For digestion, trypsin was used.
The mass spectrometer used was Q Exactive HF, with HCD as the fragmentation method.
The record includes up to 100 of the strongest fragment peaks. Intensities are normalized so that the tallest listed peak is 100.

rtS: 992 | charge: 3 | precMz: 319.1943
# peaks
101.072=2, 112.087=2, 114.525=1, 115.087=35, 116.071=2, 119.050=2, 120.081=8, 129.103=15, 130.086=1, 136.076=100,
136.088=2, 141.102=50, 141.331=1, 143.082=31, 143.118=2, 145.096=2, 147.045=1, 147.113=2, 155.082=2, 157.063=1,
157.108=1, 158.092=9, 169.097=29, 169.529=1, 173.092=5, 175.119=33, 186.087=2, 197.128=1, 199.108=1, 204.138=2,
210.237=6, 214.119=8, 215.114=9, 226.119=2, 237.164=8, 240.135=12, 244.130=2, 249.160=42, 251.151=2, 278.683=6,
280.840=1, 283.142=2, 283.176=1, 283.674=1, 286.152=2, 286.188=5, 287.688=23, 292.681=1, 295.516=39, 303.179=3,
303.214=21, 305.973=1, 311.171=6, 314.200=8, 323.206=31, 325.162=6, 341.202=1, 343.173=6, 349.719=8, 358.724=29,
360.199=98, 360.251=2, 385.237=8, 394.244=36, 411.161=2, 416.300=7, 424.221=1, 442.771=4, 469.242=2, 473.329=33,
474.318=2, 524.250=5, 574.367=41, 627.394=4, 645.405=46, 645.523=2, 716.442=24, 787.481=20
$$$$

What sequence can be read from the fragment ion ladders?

With m/z 319.1943 and charge 3+, the precursor has a neutral mass of 954.561 Da.

y ladder as read from the C-terminus, with water plus a proton (19.018) as the base:
y1 175.119: +156.101 = R
y2 303.214: +128.095 = K
y3 416.300: +113.086 = L/I
y5 574.367: +158.067 = a gap, perhaps A + S, or G + T
y6 645.405: +71.038 = A
y7 716.442: +71.037 = A
y8 787.481: +71.039 = A
Delta (MH+ - last y): 168.09 = a gap, perhaps A + P

For the b series, read from the N-terminus and start from a proton (1.007):
b2 169.097: +168.090 = a gap, perhaps A + P
b3 240.135: +71.038 = A
b4 311.171: +71.036 = A

Putting the steps together: (168.090 Da)AAA(158.067 Da)LKR. This is not a full sequence. I and L are not distinguished.

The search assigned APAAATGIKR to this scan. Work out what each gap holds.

- AP: calculated 168.090, observed 168.090
- TG: calculated 158.069, observed 158.067
The whole peptide comes to 954.561 Da, against 954.561 measured.

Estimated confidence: high
Annotated peaks: 112.087: imm. R-17; 115.087: int(AA-28); 141.102: a2; 143.082: int(AA); 145.096: int(AT-28); 155.082: int(AT-18); 157.108: y1-18; 158.092: y1-17; 169.097: b2; 173.092: int(AT); 175.119: y1; 214.119: int(AAA); 226.119: int(AAT-18); 237.164: y4^2+; 240.135: b3; 244.130: int(AAT); 278.683: y5-18^2+; 283.176: a4; 286.188: y2-17; 287.688: y5^2+; 295.516: y9^3+; 303.214: y2; 311.171: b4; 314.200: y6-18^2+; 323.206: y6^2+; 349.719: y7-18^2+; 358.724: y7^2+; 385.237: y8-18^2+; 394.244: y8^2+; 416.300: y3; 442.771: y9^2+; 469.242: int(PAAATG); 574.367: y5; 627.394: y6-18; 645.405: y6; 716.442: y7; 787.481: y8